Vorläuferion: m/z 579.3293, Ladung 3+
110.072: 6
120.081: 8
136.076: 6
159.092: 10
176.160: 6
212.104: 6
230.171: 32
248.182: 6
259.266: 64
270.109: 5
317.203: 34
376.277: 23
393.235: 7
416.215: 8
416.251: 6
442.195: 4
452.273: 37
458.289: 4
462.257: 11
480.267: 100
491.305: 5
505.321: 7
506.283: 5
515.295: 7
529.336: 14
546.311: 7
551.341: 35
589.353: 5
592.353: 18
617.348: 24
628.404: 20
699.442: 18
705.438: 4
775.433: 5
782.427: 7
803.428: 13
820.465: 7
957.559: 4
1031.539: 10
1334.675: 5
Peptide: [+229.1629]-TSAGAWLDISEK[+229.1629]
P(correct): 0.90
Mods: a TMT 6/10/11-plex tag on the N-terminus and a TMT 6/10/11-plex tag on K12; Molecular formula: C72[13C]8H128N16[15N]2O24; Calculated monoisotopic mass: 1734.9558 Da; Mass error: +5.9 ppm; Share of listed intensity explained: 27%; Cleavages seen: 8 of 11; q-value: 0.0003; Protein: Uncharacterized acyl--CoA ligase YtcI (ytcI, C0SPB0); Measured neutral mass: 1734.966 Da
Peak identities: imm(W) 159.092, intact tag 230.171, y1 376.277, y2 505.321, b4 546.311, a5 589.353, y3 592.353, b5 617.348, y4 705.438, a6 775.433, b6 803.428, y5 820.465, b8 1031.539

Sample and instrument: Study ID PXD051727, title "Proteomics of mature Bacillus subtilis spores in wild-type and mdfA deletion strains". Taxon: Bacillus subtilis PY79. Sample conditions: strain: PY79; material: mature spores; extract: high pH reversed-phase peptide fraction; fraction: 4. The digest was prepared with trypsin. Spectra were acquired on Orbitrap Fusion.